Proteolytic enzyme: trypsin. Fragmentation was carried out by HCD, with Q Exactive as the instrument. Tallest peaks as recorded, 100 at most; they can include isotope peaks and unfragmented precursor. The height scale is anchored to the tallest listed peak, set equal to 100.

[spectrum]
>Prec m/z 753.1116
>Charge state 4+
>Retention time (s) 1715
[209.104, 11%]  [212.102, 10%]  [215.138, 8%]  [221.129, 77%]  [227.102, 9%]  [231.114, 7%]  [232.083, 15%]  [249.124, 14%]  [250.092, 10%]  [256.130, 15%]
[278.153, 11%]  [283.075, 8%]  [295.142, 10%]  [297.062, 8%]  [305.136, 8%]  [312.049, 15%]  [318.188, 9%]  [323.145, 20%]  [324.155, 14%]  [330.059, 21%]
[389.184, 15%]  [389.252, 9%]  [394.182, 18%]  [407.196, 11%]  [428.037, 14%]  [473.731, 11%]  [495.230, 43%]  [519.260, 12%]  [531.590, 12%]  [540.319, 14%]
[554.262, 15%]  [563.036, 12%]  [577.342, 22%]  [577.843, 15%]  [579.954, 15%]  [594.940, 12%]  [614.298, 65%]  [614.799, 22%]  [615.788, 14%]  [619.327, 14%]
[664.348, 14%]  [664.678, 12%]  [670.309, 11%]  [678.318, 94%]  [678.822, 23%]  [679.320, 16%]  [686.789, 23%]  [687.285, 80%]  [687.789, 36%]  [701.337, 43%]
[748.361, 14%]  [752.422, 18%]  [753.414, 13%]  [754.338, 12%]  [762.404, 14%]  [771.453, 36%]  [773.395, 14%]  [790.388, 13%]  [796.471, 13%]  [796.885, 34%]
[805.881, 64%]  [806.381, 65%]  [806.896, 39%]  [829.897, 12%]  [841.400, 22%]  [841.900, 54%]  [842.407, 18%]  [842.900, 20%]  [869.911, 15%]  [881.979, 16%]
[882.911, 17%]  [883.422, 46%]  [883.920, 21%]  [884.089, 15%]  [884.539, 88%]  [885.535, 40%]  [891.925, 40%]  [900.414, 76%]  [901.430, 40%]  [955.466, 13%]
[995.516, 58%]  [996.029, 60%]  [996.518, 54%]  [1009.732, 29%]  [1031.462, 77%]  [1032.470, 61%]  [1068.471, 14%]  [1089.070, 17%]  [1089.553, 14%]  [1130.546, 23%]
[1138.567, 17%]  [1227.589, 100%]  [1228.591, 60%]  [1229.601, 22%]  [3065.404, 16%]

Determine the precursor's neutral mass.
By the relation M = (m/z − 1.00728) × 4, M is 3008.417 Da.

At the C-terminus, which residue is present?
K (lysine).

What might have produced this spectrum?
NAHATPTPAHEIDPTGATPVMAQFFEMK (firm)

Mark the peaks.
278.15  y2
407.20  y3
554.26  y4
701.34  y5
900.41  y7
1031.46  y8
1130.55  y9
1227.59  y10
614.30  y10(2+)
323.15  b3
394.18  b4
495.23  b5
790.39  b8
678.32  b13(2+)
805.88  b16(2+)
841.40  b17(2+)
891.93  b18(2+)
389.18  y3-18
305.14  b3-18
796.89  b16-18(2+)
882.91  b18-18(2+)
883.42  b18-17(2+)
209.10  int. AH
231.11  int. VM
256.13  int. PTG
295.14  int. FF
614.80  y10(2+) M+1
678.82  b13(2+) M+1
679.32  b13(2+) M+2
806.38  b16(2+) M+1
883.92  b18-17(2+) M+1
1032.47  y8 M+1
1228.59  y10 M+1
1229.60  y10 M+2

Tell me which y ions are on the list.
y2, y3, y4, y5, y7, y8, y9 and y10.

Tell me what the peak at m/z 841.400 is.
Identity of m/z 841.400: b17(2+) - the first 17 residues (NAHATPTPAHEIDPTGA), charge 2+.

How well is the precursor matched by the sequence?
The error is +0.4 ppm relative to the theoretical m/z of 753.1113.